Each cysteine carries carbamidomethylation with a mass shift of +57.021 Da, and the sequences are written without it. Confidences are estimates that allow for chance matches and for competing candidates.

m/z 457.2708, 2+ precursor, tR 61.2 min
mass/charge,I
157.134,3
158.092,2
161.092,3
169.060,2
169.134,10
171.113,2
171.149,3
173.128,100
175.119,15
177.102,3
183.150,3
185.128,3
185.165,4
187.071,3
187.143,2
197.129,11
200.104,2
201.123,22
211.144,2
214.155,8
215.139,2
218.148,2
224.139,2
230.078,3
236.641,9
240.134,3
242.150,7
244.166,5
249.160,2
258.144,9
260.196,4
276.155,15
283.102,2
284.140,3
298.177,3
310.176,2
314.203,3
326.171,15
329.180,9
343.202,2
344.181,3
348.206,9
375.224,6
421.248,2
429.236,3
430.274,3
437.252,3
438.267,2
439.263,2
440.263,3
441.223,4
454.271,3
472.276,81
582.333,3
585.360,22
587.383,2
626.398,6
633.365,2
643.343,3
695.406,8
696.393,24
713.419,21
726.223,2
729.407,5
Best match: SLQIPVEK (confident)
Mods: none
Elemental formula: C41H72N10O13
Theoretical neutral mass: 912.5280 Da
Precursor mass error: -1.1 ppm
Share of listed intensity explained: 75%
Cleavages seen: 5 of 7
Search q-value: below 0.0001
Protein match: Lipoate-protein ligase A (lplA, O67557)
Residues: 231-238
Organism: Aquifex aeolicus
Observed mass: 912.527 Da
Stretches of unproven order: S1-L2, E7-K8
Fragment annotation: 169.134 = int PV-CO, 173.128 = a2, 183.150 = int IP-CO, 197.129 = int PV, 201.123 = b2, 211.144 = int IP, 214.155 = int LQ-CO, 236.641 = y4^2, 242.150 = int LQ, 258.144 = y2-H2O, 276.155 = y2, 326.171 = int PVE, 329.180 = b3, 348.206 = y6-H2O^2, 375.224 = y3, 454.271 = y4-H2O, 472.276 = y4, 585.360 = y5, 695.406 = y6-H2O, 696.393 = y6-NH3, 713.419 = y6

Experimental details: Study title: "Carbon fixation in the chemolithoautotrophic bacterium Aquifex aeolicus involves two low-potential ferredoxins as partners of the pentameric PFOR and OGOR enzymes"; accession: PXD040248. The origin of the sample is Aquifex aeolicus. Recorded for this sample: strain: VF5; material: cells; medium: SME mineral medium with thiosulfate under H2/CO2; time: late exponential phase; extract: total protein extract (5% SDS), S-Trap digestion. Proteolytic enzyme: trypsin. Spectra were acquired by HCD fragmentation; the instrument was Q Exactive.